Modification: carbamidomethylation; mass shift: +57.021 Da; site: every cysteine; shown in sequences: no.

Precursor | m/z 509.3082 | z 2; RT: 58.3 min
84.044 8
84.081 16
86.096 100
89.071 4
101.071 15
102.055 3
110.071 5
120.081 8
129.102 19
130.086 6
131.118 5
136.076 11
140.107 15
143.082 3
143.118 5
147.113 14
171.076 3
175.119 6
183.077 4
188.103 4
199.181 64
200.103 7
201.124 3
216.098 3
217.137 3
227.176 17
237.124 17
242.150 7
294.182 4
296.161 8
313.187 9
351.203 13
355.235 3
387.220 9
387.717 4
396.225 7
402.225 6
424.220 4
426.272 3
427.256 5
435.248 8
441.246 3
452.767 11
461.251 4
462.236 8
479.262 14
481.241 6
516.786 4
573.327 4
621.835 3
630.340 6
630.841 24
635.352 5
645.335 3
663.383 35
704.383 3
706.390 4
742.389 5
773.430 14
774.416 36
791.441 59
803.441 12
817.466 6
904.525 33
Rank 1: ILQK(+56.03)QGFK
Estimated confidence: strong
Alternatives: none in contention
Mods: propionylation on K4; Share of listed intensity explained: 68%; Bond coverage: 7 of 7; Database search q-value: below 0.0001; From protein: Dihydrolipoyl dehydrogenase, mitochondrial (DLD, P09622); Location: 264-271; Organism: Homo sapiens; Measured neutral mass: 1016.602 Da; Order not fixed by the main ion series: none
Assignments: 147.113: y1, 294.182: y2, 351.203: y3, 479.262: y4, 663.383: y5, 791.441: y6, 396.225: y6^2, 904.525: y7, 452.767: y7^2, 227.176: b2, 355.235: b3, 129.102: y1-18, 130.086: y1-17, 461.251: y4-18, 462.236: y4-17, 774.416: y6-17, 199.181: a2, 242.150: int LQ, 313.187: int QK(+56.03), 426.272: int LQK(+56.03), 441.246: int QK(+56.03)Q, 84.044: Q-17 immonium, 84.081: K-17 immonium, 86.096: L/I immonium, 101.071: Q immonium, 120.081: F immonium

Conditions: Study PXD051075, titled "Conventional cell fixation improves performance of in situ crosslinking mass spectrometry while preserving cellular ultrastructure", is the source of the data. Species listed for the study: Escherichia coli and Homo sapiens. Live, formaldehyde-fixed or fixed+permeabilized A549 cells labeled with 1 mM NHS ester for 30 min, Tris-quenched, formaldehyde reversed by boiling, SP3 cleanup, trypsin digest, C18 ZipTip; nanoLC C18 50 cm, Orbitrap Eclipse DDA stepped HCD. Sample details: strain: A549; material: cells; treatment: no fixation; dose: 1 mM labeling reagent; time: 30 min labeling; medium: Ham's F-12K with 10% FBS. Digestion enzyme: trypsin. Spectra from Orbitrap Eclipse, fragmentation method HCD.